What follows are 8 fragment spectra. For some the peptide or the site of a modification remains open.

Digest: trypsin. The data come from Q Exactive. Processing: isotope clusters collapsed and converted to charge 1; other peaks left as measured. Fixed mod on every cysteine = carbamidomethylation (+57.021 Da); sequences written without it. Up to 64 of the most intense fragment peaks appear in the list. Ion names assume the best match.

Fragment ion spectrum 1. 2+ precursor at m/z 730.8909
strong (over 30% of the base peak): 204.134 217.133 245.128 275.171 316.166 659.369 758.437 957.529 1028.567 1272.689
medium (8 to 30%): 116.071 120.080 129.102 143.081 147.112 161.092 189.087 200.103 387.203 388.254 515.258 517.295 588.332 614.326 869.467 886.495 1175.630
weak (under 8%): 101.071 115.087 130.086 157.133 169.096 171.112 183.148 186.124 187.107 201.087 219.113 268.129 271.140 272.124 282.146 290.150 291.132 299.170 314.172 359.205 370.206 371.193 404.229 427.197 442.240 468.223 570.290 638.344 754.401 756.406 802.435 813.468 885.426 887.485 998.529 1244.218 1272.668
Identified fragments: 147.112 y1 | 204.134 y2 | 275.171 y3 | 517.295 y5 | 588.332 y6 | 659.369 y7 | 758.437 y8 | 886.495 y9 | 957.529 y10 | 1028.567 y11 | 1175.630 y12 | 1272.689 y13 | 189.087 b2 | 129.102 y1-H2O | 130.086 y1-NH3 | 186.124 y2-H2O | 187.107 y2-NH3 | 869.467 y9-NH3 | 268.129 b3-H2O | 161.092 a2 | 115.087 internal AA-CO | 143.081 internal AA | 171.112 internal VA | 200.103 internal AQ | 217.133 internal PF-CO | 219.113 internal FA | 245.128 internal PF | 271.140 internal AAQ | 290.150 internal FAA | 299.170 internal AQV | 314.172 internal AE[+14.0157]V | 316.166 internal PFA | 370.206 internal AAQV | 371.193 internal E[+14.0157]VAG | 387.203 internal PFAA | 515.258 internal PFAAQ | 614.326 internal PFAAQV | 101.071 Q immonium | 120.080 F immonium
Putative IDs:
* STPFAAQVAAE[+14.0157]VAGK (0.30)
* other (0.70)
Precursor neutral mass: 1459.767 Da

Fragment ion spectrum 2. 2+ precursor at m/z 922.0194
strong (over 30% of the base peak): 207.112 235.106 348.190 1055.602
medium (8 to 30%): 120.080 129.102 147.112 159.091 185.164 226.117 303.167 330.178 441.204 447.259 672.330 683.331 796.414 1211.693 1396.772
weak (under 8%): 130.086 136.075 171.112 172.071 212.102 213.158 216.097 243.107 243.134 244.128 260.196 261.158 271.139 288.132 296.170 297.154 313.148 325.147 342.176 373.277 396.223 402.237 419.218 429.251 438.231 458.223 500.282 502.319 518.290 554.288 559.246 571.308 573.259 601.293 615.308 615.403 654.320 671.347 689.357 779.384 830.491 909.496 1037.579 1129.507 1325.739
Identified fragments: 147.112 y1 | 260.196 y2 | 373.277 y3 | 502.319 y4 | 615.403 y5 | 830.491 y7 | 1055.602 y9 | 1211.693 y11 | 1325.739 y12 | 1396.772 y13 | 235.106 b2 | 348.190 b3 | 447.259 b4 | 518.290 b5 | 689.357 b7 | 129.102 y1-H2O | 130.086 y1-NH3 | 330.178 b3-H2O | 429.251 b4-H2O | 500.282 b5-H2O | 615.308 b6-NH3 | 671.347 b7-H2O | 672.330 b7-NH3 | 207.112 a2 | 171.112 internal VA | 172.071 internal NG | 185.164 internal LV-CO | 213.158 internal LV | 216.097 internal QS | 226.117 internal PQ | 243.107 internal ANG | 243.134 internal LE | 261.158 internal FL | 271.139 internal NGV | 313.148 internal PQS | 342.176 internal VANG | 441.204 internal PQSQ | 458.223 internal SQLE | 554.288 internal PQSQL | 683.331 internal PQSQLE | 120.080 F immonium
Putative IDs:
* SFLVANGVPQSQLELIK (0.99)
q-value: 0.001
Precursor neutral mass: 1842.024 Da

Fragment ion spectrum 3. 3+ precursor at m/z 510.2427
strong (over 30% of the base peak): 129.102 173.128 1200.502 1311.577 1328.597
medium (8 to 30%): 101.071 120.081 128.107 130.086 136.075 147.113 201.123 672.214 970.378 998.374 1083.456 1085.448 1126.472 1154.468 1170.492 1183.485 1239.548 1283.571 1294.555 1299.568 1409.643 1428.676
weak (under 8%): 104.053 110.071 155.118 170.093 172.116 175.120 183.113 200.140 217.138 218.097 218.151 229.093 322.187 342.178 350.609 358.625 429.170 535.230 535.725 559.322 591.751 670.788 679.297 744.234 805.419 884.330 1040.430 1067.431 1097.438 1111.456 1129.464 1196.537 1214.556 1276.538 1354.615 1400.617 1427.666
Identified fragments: 147.113 y1 | 218.151 y2 | 559.322 y5 | 1214.556 y10 | 1328.597 y11 | 1427.666 y12 | 201.123 b2 | 744.234 b6 | 1311.577 b11 | 129.102 y1-H2O | 130.086 y1-NH3 | 200.140 y2-H2O | 1196.537 y10-H2O | 1409.643 y12-H2O | 183.113 b2-H2O | 1067.431 b9-NH3 | 1294.555 b11-NH3 | 173.128 a2 | 1283.571 a11 | 342.178 internal INN | 104.053 M immonium
Putative IDs:
* TVNMMELINNIAK with a calcium ion in place of two protons (+37.947 Da) (unlocalised) (0.90)
Precursor neutral mass: 1527.706 Da

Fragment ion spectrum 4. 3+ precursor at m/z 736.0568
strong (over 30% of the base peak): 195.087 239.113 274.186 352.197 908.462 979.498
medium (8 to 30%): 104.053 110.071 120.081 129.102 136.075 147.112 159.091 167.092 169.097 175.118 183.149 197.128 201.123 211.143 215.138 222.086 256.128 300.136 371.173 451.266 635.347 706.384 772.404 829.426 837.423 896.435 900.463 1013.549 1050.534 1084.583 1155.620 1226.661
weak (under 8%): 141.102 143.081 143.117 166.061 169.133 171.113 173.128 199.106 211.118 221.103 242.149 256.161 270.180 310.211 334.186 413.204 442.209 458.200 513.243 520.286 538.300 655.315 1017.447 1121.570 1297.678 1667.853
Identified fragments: 175.118 y1 | 274.186 y2 | 772.404 y6 | 829.426 y7 | 900.463 y8 | 1013.549 y9 | 1084.583 y10 | 1155.620 y11 | 1226.661 y12 | 1667.853 y17 | 239.113 b2 | 352.197 b3 | 451.266 b4 | 538.300 b5 | 635.347 b6 | 706.384 b7 | 837.423 b8 | 908.462 b9 | 979.498 b10 | 1050.534 b11 | 1121.570 b12 | 221.103 b2-H2O | 334.186 b3-H2O | 520.286 b5-H2O | 211.118 a2 | 141.102 internal PA-CO | 143.081 internal AA | 167.092 internal GH-CO | 169.097 internal PA | 195.087 internal GH | 242.149 internal LAG | 256.128 internal SPA | 300.136 internal PAM | 371.173 internal PAMA | 442.209 internal PAMAA | 513.243 internal PAMAAA | 104.053 M immonium | 110.071 H immonium | 120.081 F immonium
Putative IDs:
* THLVSPAMAAAAALAGHFVDVR as its M+1 isotope (0.50)
* THLVSPAMAAAAAIAGHFVDVR as its M+1 isotope (0.50)
The I/L forms fit the peaks equally well.
Precursor neutral mass: 2205.149 Da (M+1 peak)

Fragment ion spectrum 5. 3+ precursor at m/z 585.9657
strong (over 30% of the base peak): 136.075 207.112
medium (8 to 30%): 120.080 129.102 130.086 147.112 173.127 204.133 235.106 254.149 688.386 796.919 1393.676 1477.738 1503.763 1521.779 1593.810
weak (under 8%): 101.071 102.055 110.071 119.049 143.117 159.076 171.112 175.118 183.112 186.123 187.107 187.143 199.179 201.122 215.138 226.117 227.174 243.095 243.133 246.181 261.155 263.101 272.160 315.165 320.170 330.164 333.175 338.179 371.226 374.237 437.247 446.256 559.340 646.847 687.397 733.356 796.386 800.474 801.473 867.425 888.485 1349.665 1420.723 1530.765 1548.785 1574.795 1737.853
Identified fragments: 147.112 y1 | 204.133 y2 | 261.155 y3 | 374.237 y4 | 1420.723 y13 | 1521.779 y14 | 796.919 y15(2+) | 235.106 b2 | 129.102 y1-H2O | 130.086 y1-NH3 | 186.123 y2-H2O | 187.107 y2-NH3 | 1503.763 y14-H2O | 1574.795 y15-H2O | 1477.738 b13-H2O | 207.112 a2 | 143.117 internal LG-CO | 171.112 internal LG | 173.127 internal VT-CO | 183.112 internal VT-H2O | 187.143 internal TL-CO | 199.179 internal II-CO | 201.122 internal VT | 215.138 internal TL | 227.174 internal II | 243.133 internal LE | 102.055 E immonium | 136.075 Y immonium
Putative IDs:
* YATENIIPVTLELGGK plus a calcium ion in place of two protons (+37.947 Da), site not determined (0.40)
* other (0.60)
Precursor neutral mass: 1754.875 Da

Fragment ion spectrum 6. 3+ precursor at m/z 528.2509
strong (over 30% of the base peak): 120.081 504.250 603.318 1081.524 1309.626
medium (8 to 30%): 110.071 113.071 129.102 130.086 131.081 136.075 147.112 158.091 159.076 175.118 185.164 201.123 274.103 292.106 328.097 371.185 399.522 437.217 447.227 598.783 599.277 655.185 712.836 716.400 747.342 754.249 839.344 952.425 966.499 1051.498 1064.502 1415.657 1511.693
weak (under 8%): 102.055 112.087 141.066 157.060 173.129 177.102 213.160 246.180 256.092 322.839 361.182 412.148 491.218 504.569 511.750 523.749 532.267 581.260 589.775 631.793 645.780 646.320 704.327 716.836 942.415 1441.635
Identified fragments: 175.118 y1 | 447.227 y4 | 504.250 y5 | 603.318 y6 | 716.400 y7 | 1081.524 y10 | 598.783 y11(2+) | 1309.626 y12 | 437.217 y12(3+) | 712.836 y13(2+) | 1511.693 y14 | 504.569 y14(3+) | 159.076 b2 | 274.103 b3 | 655.185 b6 | 754.249 b7 | 158.091 y1-NH3 | 1064.502 y10-NH3 | 532.267 y10-H2O(2+) | 589.775 y11-H2O(2+) | 646.320 y12-H2O(2+) | 704.327 y13-NH3(2+) | 747.342 y14-H2O(2+) | 141.066 b2-H2O | 256.092 b3-H2O | 131.081 a2 | 185.164 internal VI-CO | 213.160 internal VI | 112.087 R-NH3 immonium
Putative IDs:
* ASDIDDVILVGGQSR with a calcium ion in place of two protons (+37.947 Da) (unlocalised) (0.90)
Precursor neutral mass: 1581.731 Da

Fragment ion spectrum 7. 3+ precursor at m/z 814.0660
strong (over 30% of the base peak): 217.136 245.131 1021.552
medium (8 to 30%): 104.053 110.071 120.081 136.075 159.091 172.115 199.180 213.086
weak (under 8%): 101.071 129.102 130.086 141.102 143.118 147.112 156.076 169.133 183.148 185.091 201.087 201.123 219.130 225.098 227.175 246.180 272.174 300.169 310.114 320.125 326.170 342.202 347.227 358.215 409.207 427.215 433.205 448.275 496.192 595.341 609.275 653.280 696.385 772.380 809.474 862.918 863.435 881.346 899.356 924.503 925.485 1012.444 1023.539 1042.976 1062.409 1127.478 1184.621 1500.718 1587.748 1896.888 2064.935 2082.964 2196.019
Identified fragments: 147.112 y1 | 246.180 y2 | 347.227 y3 | 448.275 y4 | 595.341 y5 | 696.385 y6 | 809.474 y7 | 924.503 y8 | 1021.552 y9 | 1184.621 y10 | 862.918 y15(2+) | 1896.888 y17 | 2082.964 y18 | 245.131 b2 | 358.215 b3 | 129.102 y1-H2O | 130.086 y1-NH3 | 2064.935 y18-H2O | 217.136 a2 | 185.091 internal PD-CO | 199.180 internal II-CO | 201.123 internal TV | 213.086 internal PD | 225.098 internal HS | 227.175 internal II | 272.174 internal IW-CO | 300.169 internal IW | 310.114 internal GN[+0.9840]H | 326.170 internal PDL | 427.215 internal PDLT | 496.192 internal WGN[+0.9840]H | 101.071 Q immonium | 104.053 M immonium | 110.071 H immonium | 120.081 F immonium | 136.075 Y immonium | 159.091 W immonium
Putative IDs:
* MIIWGN[+0.9840]HSSTQYPDLTFTTVK (0.90)
* MIIWGNHSSTQ[+0.9840]YPDLTFTTVK (0.05)
Too few site-determining ions to place the modification firmly.
Precursor neutral mass: 2439.176 Da

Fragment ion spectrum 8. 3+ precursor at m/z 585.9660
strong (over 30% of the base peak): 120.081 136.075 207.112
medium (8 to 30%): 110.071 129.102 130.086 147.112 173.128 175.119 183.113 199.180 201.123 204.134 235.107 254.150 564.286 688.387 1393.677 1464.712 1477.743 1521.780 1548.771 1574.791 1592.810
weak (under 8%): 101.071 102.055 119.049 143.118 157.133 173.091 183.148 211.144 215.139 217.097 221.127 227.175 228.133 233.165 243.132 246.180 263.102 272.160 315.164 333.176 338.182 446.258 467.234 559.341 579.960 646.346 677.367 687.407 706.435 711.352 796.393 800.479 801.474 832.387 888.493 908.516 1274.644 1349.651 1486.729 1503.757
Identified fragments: nothing assigned
Putative IDs: none found
Precursor neutral mass: 1754.876 Da